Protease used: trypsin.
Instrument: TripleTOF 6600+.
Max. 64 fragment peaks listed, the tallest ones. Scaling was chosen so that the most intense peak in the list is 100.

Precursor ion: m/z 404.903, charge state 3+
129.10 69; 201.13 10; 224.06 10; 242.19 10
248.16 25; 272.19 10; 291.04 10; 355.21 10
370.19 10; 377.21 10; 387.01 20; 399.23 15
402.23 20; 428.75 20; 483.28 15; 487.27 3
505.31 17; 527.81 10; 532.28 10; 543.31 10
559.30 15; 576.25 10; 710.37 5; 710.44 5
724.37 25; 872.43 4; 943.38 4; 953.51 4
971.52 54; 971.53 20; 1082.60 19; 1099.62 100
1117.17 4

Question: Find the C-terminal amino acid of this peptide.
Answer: Lysine (K).

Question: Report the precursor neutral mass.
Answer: Using (m/z − 1.00728) × 3, the mass is 1211.687 Da.

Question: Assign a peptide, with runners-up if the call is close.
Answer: IKDITHKETK, very strong

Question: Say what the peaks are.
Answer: 129.10 y_1-H2O | 242.19 b_2 | 248.16 y_2 | 377.21 y_3 | 399.23 p-NH3³⁺ | 428.75 y_7²⁺ | 483.28 b_8²⁺ | 505.31 y_4 | 953.51 y_8-H2O | 971.52 y_8 | 1082.60 y_9-NH3 | 1099.62 y_9

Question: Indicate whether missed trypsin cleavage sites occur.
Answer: missed=2; after K2 and K7.

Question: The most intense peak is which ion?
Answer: The peak at m/z 1099.62 comes from y_9, that is, the last 9 residues (KDITHKETK), charge 1+.